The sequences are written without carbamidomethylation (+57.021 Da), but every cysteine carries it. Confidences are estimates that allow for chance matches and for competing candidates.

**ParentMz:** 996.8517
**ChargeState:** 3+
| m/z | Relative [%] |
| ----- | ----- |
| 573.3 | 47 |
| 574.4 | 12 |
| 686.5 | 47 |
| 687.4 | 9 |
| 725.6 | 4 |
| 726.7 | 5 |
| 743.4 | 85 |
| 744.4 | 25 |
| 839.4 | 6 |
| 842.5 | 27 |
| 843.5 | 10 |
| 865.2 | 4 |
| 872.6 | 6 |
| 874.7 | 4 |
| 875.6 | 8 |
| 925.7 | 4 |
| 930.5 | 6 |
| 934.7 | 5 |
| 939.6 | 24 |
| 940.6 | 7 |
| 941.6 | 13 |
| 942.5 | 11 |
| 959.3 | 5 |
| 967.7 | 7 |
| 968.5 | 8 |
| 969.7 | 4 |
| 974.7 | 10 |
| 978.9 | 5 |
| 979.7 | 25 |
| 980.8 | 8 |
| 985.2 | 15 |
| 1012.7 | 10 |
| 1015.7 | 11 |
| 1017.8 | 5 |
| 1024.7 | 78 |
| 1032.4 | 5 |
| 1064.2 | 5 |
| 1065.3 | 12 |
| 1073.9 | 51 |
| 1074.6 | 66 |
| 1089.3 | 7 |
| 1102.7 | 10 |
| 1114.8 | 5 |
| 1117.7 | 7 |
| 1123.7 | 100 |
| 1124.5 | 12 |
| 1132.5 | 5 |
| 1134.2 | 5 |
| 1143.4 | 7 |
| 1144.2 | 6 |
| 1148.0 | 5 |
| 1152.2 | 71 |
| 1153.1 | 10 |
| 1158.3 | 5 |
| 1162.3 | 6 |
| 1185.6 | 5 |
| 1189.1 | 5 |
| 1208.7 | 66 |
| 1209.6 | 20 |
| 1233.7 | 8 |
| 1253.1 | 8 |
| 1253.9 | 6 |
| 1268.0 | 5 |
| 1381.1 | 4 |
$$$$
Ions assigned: 573.3 (y5), 574.4 (y5 isotope), 686.5 (y6), 687.4 (y6 isotope), 743.4 (y7), 744.4 (y7 isotope), 839.4 (b16++), 842.5 (y8), 843.5 (y8 isotope), 872.6 (b9), 930.5 (b18-H2O++), 939.6 (b18++), 941.6 (y9), 968.5 (b10-NH3), 969.7 (b10-NH3 isotope), 1012.7 (y10), 1015.7 (b20-H2O++), 1024.7 (b20++), 1065.3 (b21-H2O++), 1073.9 (b21++), 1123.7 (b22++), 1132.5 (b11), 1152.2 (b23++), 1208.7 (b24++), 1233.7 (b12)
Best hit: LSTGAIEEAIM(+15.99)TSEDIAEVAVVGIPDTLK
Confidence: 0.90
Modifications: oxidation on M11; Molecular formula: C129H218N30O48S; Calculated monoisotopic mass: 2987.5261 Da; Error: +2.4 ppm; Bonds covered: 11 of 28; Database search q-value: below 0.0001

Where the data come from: Sample: Magallana gigas. The sample: material: gill mitochondria; extract: phosphoprotein-enriched mitochondrial proteins. The peptides come from proteins digested with trypsin. Fragments were measured at unit resolution, so match them within 0.5 m/z.